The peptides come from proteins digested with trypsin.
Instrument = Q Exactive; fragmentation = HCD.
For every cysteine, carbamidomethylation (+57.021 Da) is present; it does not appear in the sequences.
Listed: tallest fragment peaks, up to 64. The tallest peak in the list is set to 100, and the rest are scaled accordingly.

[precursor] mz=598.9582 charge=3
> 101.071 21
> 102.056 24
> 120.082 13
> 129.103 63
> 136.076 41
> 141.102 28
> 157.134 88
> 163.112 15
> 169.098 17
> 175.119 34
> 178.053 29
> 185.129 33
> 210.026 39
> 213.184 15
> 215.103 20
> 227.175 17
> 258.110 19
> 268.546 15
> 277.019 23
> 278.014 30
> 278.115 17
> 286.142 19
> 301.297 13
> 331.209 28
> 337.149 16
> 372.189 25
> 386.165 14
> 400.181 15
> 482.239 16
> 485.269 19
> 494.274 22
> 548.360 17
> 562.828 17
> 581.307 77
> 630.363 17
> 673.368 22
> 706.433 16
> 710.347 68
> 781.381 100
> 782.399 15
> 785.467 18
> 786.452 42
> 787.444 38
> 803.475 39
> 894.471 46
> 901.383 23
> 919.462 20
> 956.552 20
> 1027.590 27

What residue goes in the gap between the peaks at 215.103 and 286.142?
Gap: 71.039 | Match: alanine (A) | Residue mass: 71.037

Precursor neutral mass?
Taking the proton mass 1.00728 off the m/z and then multiplying by 3 gives 1793.853 Da.

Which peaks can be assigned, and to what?
175.119 is y1 +R; 331.209 is y3 +GV; 494.274 is y4 +Y; 581.307 is y5 +S; 710.347 is y6 +E; 781.381 is y7 +A; 894.471 is y8 +L; 215.103 is b2 +VD; 286.142 is b3 +A; 901.383 is b8; 386.165 is internal-QEQ; 101.071 is immonium Q; 102.056 is immonium E; 136.076 is immonium Y

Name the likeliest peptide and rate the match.
VDATQEQELAESYGVR
ID confidence: 0.90
Looks chimeric with: APAGLLADQLAR, 2+, precursor 598.34. Ions: 169.098 is b2; 673.368 is y6; 786.452 is y7; 956.552 is y9; 1027.590 is y10